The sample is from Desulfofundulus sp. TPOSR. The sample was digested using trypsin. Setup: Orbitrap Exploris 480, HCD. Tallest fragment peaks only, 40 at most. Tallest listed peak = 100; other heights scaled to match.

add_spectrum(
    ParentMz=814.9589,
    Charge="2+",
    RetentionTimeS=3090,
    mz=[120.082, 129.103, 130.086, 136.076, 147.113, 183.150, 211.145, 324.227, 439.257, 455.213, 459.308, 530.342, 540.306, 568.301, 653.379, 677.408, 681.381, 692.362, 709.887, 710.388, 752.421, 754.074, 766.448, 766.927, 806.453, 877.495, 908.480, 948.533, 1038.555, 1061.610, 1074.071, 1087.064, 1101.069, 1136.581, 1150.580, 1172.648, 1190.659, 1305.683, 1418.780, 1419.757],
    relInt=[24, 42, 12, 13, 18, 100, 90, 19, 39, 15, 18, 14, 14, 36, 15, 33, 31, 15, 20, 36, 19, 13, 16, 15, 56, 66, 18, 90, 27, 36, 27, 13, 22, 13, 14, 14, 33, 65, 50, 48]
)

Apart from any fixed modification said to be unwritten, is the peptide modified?
No, there is none to report.

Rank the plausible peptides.
PIIDELAAEFAGRVK [99%]

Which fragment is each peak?
147.113 [y1], 459.308 [y4], 530.342 [y5], 677.408 [y6], 806.453 [y7], 877.495 [y8], 948.533 [y9], 1061.610 [y10], 1190.659 [y11], 1305.683 [y12], 1418.780 [y13], 709.887 [y13(2+)], 211.145 [b2], 324.227 [b3], 439.257 [b4], 568.301 [b5], 681.381 [b6], 752.421 [b7], 692.362 [b13(2+)], 129.103 [y1-H2O], 130.086 [y1-NH3], 1172.648 [y11-H2O], 183.150 [a2], 540.306 [a5], 120.082 [immonium F]

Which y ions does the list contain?
y1, y4, y5, y6, y7, y8, y9, y10, y11, y12 and y13.

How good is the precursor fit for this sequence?
The computed m/z is 814.9540; the error is therefore +6.1 ppm.

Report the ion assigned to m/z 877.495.
m/z 877.495 is identified as y8, representing the last 8 residues (AEFAGRVK), charge 1+.